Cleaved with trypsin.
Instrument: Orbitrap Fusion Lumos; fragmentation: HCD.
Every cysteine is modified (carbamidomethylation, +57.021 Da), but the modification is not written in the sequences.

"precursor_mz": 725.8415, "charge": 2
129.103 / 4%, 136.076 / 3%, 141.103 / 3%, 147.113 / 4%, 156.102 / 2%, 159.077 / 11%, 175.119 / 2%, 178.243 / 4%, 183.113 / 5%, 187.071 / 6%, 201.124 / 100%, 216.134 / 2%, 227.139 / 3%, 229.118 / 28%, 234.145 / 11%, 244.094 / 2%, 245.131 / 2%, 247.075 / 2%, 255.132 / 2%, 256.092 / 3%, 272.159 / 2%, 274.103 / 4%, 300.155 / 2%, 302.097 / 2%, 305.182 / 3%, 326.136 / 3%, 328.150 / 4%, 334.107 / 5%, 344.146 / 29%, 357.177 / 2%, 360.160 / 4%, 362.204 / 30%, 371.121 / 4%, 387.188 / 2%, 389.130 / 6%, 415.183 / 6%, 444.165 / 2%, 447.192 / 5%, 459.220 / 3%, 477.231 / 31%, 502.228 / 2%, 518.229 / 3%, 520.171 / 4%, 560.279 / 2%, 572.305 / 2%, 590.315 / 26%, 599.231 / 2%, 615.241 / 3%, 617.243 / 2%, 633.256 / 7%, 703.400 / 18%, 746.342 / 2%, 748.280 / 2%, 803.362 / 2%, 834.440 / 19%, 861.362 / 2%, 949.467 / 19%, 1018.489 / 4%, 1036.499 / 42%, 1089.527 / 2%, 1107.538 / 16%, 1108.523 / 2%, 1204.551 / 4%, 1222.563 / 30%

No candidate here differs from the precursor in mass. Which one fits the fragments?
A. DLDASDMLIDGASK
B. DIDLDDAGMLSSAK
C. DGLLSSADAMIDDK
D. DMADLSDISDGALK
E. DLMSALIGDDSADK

Candidate A: DLDASDMLIDGASK. Matching the b and y ions to the spectrum gives 18 for A, 6 for B, 1 for C, 7 for D and 6 for E.

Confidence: firm
Peak assignments:
129.103,y1-H2O
147.113,y1
159.077,internal AS
187.071,internal DA
201.124,a2
216.134,y2-H2O
229.118,b2
234.145,y2
244.094,internal DGA
245.131,internal ML
247.075,internal DM
256.092,internal DAS-H2O
274.103,internal DAS
300.155,internal LDA
305.182,y3
326.136,b3-H2O
334.107,internal SDM
344.146,b3
357.177,internal IDGA
360.160,internal DML
362.204,y4
387.188,a4
389.130,internal DASD
415.183,b4
447.192,internal SDML
459.220,y5-H2O
477.231,y5
572.305,y6-H2O
590.315,y6
599.231,b6-H2O
617.243,b6
703.400,y7
748.280,b7
834.440,y8
861.362,b8
949.467,y9
1018.489,y10-H2O
1036.499,y10
1089.527,y11-H2O
1107.538,y11
1204.551,y12-H2O
1222.563,y12